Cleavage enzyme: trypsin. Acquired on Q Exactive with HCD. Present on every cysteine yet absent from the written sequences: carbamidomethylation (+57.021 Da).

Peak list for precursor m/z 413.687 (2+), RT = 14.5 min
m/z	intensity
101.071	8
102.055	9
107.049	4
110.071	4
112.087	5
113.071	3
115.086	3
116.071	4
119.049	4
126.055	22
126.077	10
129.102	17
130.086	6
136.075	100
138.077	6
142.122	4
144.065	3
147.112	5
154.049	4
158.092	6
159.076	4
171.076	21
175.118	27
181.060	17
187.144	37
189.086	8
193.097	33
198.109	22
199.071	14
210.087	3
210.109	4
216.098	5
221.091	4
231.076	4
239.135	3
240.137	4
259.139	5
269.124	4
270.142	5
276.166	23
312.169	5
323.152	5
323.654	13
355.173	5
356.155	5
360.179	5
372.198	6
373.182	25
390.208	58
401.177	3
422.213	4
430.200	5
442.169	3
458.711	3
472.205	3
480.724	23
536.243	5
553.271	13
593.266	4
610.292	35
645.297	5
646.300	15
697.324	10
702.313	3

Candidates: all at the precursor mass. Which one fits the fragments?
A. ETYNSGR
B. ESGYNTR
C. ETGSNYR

Candidate B. Matched fragment ions of the b and y series: 2 for A, 6 for B and 2 for C.

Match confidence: firm
Identified fragments: 102.06 -> a1, 112.09 -> immonium R-NH3, 136.08 -> immonium Y, 158.09 -> y1-NH3, 175.12 -> y1, 189.09 -> a2, 193.10 -> int GY-CO, 199.07 -> b2-H2O, 216.10 -> int NT, 221.09 -> int GY, 259.14 -> y2-NH3, 276.17 -> y2, 372.20 -> y3-H2O, 373.18 -> y3-NH3, 390.21 -> y3, 536.24 -> y4-NH3, 553.27 -> y4, 593.27 -> y5-NH3, 610.29 -> y5, 697.32 -> y6